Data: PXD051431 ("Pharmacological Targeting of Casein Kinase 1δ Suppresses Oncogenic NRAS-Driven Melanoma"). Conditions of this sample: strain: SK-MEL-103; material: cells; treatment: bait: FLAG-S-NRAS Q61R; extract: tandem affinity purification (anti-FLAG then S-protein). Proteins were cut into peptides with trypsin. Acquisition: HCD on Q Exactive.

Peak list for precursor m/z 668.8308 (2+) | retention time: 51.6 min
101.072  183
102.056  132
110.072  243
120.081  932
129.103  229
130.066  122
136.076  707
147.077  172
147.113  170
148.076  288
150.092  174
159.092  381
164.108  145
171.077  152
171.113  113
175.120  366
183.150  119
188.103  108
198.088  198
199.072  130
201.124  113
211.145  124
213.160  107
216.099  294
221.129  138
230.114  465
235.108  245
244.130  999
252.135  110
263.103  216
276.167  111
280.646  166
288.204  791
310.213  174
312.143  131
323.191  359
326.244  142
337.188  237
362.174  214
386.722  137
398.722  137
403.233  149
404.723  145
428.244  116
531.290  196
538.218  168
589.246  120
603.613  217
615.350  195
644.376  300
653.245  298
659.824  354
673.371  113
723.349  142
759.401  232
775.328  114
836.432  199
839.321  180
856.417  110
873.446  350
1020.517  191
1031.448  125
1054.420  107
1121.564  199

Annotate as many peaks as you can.
175.120: y_1 +R, 288.204: y_2 +L, 403.233: y_3 +D, 531.290: y_4 +Q, 644.376: y_5 +L, 759.401: y_6 +D, 873.446: y_7 +N, 1020.517: y_8 +F, 1121.564: y_9 +T, 216.099: b_2 +QS, 856.417: y_7-NH3, 198.088: b_2-H2O, 199.072: b_2-NH3, 1031.448: b_9-H2O, 101.072: a_1, 188.103: a_2, 659.824: prec-H2O^2, 120.081: Imm-F

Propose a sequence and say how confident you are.
QSTFNDLQDLR
Confidence in the match: very strong, 99%
Could also be: none